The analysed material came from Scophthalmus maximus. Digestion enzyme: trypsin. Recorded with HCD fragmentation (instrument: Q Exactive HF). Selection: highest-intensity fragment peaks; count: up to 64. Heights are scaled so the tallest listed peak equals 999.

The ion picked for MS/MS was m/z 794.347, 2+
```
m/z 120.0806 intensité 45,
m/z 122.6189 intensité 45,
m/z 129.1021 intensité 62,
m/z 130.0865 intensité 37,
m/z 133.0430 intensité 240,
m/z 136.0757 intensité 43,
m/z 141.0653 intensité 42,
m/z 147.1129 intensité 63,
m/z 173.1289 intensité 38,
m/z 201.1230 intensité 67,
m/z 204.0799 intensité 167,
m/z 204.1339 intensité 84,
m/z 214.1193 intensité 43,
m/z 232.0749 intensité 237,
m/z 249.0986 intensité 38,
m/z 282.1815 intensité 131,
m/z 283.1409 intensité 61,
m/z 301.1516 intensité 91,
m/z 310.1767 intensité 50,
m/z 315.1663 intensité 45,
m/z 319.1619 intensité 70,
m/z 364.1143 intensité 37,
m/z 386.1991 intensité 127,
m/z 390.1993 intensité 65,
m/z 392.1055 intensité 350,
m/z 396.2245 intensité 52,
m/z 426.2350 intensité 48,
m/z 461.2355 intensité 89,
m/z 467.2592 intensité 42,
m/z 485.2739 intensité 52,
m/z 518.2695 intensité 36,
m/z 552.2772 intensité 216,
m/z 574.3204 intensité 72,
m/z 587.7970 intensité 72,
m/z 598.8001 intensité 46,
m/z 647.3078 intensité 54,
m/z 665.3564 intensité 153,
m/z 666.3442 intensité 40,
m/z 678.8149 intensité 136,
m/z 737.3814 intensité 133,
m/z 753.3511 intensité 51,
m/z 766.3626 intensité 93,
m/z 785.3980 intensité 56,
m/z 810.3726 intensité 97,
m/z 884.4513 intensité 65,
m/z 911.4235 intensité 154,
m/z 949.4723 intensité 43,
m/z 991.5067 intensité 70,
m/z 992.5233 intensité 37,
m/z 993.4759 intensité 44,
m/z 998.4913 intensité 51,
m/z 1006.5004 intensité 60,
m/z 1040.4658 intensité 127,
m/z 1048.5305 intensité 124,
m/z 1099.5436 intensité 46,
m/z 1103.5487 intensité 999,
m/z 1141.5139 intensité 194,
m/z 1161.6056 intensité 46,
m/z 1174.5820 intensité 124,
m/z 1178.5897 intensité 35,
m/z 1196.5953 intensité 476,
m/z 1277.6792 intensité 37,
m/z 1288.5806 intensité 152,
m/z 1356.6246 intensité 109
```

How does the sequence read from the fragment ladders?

The precursor m/z of 794.347 at charge 2+ translates to a neutral mass of 1586.679 Da.

y-ion ladder, read starting at the C-terminus, from H2O plus a proton (19.018):
y1 147.1129: +128.0951 = K
y2 204.1339: +57.0210 = G
y3 319.1619: +115.0280 = D
y4 390.1993: +71.0374 = A
y5 461.2355: +71.0362 = A
y6 574.3204: +113.0849 = L/I
y7 737.3814: +163.0610 = Y
y8 884.4513: +147.0699 = F
y9 998.4913: +114.0400 = N
y10 1099.5436: +101.0523 = T
y11 1196.5953: +97.0517 = P
y12 1356.6246: +160.0293 = C(+57.02)
From the last y ion to the whole peptide (MH+): 231.06 = maybe A + C(+57.02); order not shown

The b series is read from the N-terminus and starts from a proton (1.007):
b2 232.0749: +231.0676 = maybe A + C(+57.02); order not shown
b3 392.1055: +160.0306 = C(+57.02)

The steps fix {231.0676}C(cam)PTNFYLAADGK, where a mass stands for residues that they leave open. Read L as L or I.

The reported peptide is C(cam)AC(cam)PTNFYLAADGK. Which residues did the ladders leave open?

231.0676: C(cam)A, 231.068 by calculation
Total: 1586.686 Da calculated, 1586.679 Da from the precursor.

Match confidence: 0.99
Labelled peaks:
  147.1129 y1
  204.1339 y2
  319.1619 y3
  390.1993 y4
  461.2355 y5
  574.3204 y6
  737.3814 y7
  884.4513 y8
  998.4913 y9
  1099.5436 y10
  1196.5953 y11
  598.8001 y11++
  1356.6246 y12
  678.8149 y12++
  232.0749 b2
  392.1055 b3
  129.1021 y1-H2O
  130.0865 y1-NH3
  301.1516 y3-H2O
  1178.5897 y11-H2O
  133.0430 a1
  204.0799 a2
  364.1143 a3
  120.0806 immonium F
  136.0757 immonium Y